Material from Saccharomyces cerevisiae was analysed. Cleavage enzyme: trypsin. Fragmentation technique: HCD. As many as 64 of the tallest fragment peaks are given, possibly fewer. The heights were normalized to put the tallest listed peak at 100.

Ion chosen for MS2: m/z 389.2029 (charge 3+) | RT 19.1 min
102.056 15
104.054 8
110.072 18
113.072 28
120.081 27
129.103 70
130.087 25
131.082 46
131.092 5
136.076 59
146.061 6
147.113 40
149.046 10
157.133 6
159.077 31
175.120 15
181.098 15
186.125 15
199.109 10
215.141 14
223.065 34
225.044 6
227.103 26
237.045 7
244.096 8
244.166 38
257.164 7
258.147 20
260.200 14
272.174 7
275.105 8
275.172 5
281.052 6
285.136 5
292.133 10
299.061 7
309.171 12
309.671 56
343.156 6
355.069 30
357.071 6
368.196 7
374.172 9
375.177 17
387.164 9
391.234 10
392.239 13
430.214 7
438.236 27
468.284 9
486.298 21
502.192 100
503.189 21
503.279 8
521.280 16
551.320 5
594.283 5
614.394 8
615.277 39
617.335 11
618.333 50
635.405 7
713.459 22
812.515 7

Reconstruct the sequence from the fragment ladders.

The precursor, m/z 389.2029 with charge state 3+, has neutral mass 1164.587 Da.

Reading from the C-terminal end, the y series starts at water plus a proton (19.018):
y1 147.113: +128.095 = K
y2 275.172: +128.059 = Q
y3 438.236: +163.064 = Y
y4 551.320: +113.084 = L/I
Difference between MH+ and the last y ion: 614.27 = an open gap

Series: b; read from: N-terminus; start: a proton (1.007):
b 387.164: +386.157 = an open gap
b 502.192: +115.028 = D
b 615.277: +113.085 = L/I

Putting the steps together: [gap 386.157]DLLYQK. This is not a full sequence. Each L may be isoleucine.

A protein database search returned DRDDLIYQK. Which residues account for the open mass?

DRD accounts for the 386.157 gap (calc. 386.155).
Peptide mass: 1164.578 Da (calculated).

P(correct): 99%
Annotated peaks: 147.113: y1 | 275.172: y2 | 438.236: y3 | 551.320: y4 | 387.164: b3 | 502.192: b4 | 615.277: b5 | 129.103: y1-H2O | 130.087: y1-NH3 | 257.164: y2-H2O | 258.147: y2-NH3 | 136.076: imm. Y | 131.092: y1-NH3 iso1